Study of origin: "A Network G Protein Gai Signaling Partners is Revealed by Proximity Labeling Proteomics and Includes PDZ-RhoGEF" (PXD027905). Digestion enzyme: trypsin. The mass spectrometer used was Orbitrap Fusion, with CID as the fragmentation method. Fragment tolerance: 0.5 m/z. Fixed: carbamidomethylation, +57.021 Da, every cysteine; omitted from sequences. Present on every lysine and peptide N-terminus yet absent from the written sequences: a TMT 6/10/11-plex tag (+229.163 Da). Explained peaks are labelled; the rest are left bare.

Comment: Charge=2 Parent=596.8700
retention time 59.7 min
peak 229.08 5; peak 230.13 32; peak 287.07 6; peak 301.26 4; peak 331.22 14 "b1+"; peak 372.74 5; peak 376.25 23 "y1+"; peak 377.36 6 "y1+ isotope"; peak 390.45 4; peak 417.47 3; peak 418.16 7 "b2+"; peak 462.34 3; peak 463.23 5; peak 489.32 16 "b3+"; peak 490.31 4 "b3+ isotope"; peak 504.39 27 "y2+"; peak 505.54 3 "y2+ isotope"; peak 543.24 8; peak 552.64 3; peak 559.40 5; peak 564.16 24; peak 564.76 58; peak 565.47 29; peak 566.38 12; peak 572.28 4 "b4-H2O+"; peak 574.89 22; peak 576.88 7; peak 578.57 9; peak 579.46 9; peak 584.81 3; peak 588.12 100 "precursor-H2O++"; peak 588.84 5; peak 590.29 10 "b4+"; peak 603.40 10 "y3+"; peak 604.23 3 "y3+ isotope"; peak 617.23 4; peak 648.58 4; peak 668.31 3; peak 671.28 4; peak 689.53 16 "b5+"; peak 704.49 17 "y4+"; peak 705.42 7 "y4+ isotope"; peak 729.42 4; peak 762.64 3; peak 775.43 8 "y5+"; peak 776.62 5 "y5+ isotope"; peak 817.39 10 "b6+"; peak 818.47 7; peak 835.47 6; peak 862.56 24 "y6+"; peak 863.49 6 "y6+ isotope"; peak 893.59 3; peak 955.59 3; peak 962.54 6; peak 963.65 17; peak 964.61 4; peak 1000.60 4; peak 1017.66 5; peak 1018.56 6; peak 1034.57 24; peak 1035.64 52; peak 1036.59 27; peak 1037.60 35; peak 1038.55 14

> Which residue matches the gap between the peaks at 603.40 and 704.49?
The spacing comes out at 101.09. That corresponds to threonine (T), residue mass 101.05.

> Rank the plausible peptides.
TSATVQK
ID confidence: very high

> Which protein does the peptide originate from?
Biorientation of chromosomes in cell division protein 1-like 1 (BOD1L1, Q8NFC6), residues 1158 to 1164.

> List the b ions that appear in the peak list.
b1, b2, b3, b4, b5 and b6.

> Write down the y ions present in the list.
y1, y2, y3, y4, y5 and y6.

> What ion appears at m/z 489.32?
Peak at m/z 489.32, assigned b3+: the first 3 residues (TSA), charge 1+.